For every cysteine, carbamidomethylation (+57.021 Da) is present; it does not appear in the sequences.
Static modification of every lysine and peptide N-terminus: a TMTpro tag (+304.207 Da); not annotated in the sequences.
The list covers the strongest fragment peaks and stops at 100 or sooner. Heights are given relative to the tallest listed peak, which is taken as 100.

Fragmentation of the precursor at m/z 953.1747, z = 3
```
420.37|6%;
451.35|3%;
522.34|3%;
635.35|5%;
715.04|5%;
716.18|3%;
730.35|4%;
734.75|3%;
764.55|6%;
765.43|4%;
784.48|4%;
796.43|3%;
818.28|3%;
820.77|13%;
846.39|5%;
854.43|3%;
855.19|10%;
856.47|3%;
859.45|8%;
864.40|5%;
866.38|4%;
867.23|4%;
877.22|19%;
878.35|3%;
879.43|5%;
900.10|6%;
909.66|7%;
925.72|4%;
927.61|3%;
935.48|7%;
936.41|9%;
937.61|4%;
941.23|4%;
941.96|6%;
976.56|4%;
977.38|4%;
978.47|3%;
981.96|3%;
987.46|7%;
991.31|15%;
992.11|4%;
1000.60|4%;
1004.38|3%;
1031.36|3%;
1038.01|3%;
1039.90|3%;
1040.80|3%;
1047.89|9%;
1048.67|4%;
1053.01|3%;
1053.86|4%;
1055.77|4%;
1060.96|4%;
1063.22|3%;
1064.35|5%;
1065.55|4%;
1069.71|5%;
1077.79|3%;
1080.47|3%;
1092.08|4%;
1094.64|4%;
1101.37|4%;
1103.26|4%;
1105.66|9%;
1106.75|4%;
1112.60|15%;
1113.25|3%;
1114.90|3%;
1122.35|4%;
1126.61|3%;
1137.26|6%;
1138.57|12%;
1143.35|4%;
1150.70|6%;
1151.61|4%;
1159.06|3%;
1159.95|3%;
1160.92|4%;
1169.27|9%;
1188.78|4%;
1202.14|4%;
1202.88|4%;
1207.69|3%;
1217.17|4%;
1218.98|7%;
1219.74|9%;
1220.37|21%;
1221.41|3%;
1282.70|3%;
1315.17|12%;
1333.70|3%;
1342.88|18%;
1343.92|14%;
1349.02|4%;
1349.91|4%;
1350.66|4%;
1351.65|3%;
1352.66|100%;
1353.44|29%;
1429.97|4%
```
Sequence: DYFEQYGKIEVIEIMTDR, almost certain
Modifications: only the fixed ones | Formula: C117[13C]14H203N25[15N]4O39S | Neutral mass: 2856.502 Da | Order not shown by the fragments: E4-Q5, V11-I12, M15-R18
Interpreted peaks:
- 877.22: b9^2
- 991.31: b11^2 or y14-H2O^2
- 820.77: b8^2
- 1138.57: y16^2
- 1105.66: y9
- 1219.74: y17^2
- 936.41: y13^2
- 1047.89: b12^2
- 987.46: b5
- 1150.70: b6
- 420.37: b1
- 764.55: y6
- 635.35: y5
- 1106.75: y9 isotope
- 730.35: b3
- 976.56: y8
- 765.43: y6 isotope
- 1151.61: b6 isotope
- 1207.69: b7
- 522.34: y4

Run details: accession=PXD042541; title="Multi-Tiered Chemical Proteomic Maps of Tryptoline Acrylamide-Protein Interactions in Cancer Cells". Biological source: Homo sapiens. Human cancer cells treated with alkynylated stereoprobes; labelled proteins enriched and analysed by multiplexed chemoproteomic LC-MS/MS on Orbitrap Fusion/Eclipse. Sample conditions: strain: Ramos; material: cells. Proteins were cut into peptides with trypsin. Tandem mass spectra were obtained by CID. Fragment m/z values are accurate only to about 0.5.